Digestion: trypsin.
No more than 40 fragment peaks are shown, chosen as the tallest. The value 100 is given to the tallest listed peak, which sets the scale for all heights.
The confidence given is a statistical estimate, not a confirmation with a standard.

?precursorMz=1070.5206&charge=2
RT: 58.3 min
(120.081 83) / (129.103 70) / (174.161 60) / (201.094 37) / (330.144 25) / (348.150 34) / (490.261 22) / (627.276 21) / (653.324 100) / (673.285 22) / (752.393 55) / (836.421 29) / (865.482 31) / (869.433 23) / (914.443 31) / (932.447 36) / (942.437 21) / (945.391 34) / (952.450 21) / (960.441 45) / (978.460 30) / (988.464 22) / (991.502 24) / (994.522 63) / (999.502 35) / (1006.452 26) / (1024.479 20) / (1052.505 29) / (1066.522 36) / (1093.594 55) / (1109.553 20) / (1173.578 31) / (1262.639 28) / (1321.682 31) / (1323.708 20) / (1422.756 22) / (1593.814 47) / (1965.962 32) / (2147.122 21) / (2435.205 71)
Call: EAFAQGNTDIVELVYQNTK
Certainty: strong
Mods: none
Calculated mass: 2139.0484 Da
Error: -10.2 ppm
Residues whose order the peaks leave open: E1-F3, A4-Q5, G6-N7, D9-I10, Q16-K19
Fragment matches:
  120.081 immonium F
  129.103 y1-H2O
  330.144 b3-H2O
  348.150 b3
  490.261 y4
  653.324 y5
  752.393 y6
  865.482 y7
  994.522 y8
  1093.594 y9
  1321.682 y11
  1422.756 y12
  1593.814 y14